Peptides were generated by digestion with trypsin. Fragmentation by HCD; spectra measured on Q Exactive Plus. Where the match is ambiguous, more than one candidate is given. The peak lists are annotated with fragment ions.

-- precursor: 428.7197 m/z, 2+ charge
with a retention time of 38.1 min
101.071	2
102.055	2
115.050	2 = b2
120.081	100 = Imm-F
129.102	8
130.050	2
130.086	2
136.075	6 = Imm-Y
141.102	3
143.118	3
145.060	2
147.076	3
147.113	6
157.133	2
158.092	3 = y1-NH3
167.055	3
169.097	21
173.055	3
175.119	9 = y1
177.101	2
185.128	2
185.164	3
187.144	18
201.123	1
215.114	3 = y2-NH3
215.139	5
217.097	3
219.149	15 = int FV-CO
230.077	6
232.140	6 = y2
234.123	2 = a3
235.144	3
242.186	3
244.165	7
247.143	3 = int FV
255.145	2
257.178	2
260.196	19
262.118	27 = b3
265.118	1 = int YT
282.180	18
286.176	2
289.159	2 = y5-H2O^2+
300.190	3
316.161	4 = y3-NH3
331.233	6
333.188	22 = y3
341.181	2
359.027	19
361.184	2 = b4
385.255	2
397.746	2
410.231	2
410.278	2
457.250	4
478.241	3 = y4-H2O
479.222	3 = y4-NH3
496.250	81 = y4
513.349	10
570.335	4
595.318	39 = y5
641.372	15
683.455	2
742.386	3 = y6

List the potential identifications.
GGFVYTGR
Confidence in the match: almost certain, 99%
Likely also present: TLALANPR (2+, m/z 428.26): b2 215.139, b3 286.176, y4 457.250, y5 570.335, y6 641.372